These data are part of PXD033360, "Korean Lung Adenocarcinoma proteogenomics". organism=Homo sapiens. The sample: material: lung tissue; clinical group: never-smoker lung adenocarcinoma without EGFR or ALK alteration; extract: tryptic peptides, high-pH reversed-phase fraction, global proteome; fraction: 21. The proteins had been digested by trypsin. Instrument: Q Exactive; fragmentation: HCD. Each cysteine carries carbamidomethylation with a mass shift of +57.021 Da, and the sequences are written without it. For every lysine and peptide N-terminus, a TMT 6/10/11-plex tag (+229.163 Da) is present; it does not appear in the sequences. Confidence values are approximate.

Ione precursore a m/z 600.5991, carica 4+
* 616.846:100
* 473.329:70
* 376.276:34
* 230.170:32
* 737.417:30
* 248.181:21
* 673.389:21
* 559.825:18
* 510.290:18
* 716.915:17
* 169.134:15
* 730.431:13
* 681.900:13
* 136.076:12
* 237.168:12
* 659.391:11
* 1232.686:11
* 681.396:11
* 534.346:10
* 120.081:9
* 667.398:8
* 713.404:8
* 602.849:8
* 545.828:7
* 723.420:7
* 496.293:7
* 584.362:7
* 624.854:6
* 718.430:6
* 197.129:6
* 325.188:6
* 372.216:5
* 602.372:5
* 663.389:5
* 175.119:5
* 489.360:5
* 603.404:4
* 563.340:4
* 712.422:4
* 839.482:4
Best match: EIRDLYVNIQPVQEPK (very strong, 99%)
Modified residues: only the fixed ones
Theoretical neutral mass: 2398.3626 Da
Error: +2.0 ppm
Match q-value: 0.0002
Protein match: RNA 3'-terminal phosphate cyclase (RTCA, O00442)
Location: 221-236
Residues the ladder does not order: E1-D4, L5-Y6, P11-V12
Peak labels:
imm Y 136.076
int(PV-CO) 169.134
int(PV) 197.129
cleaved tag 230.170
y2 2+ 237.168
int(QPV) 325.188
b4 2+ 372.216
y1 376.276
y2 473.329
b6 2+ 510.290
b7 2+ 559.825
y3-H2O 584.362
y3 602.372
b8 2+ 616.846
b9 2+ 673.389
y10-H2O 2+ 681.900
y4-H2O 712.422
y4-NH3 713.404
y4 730.431
b10 2+ 737.417
b5-NH3 839.482
b8 1232.686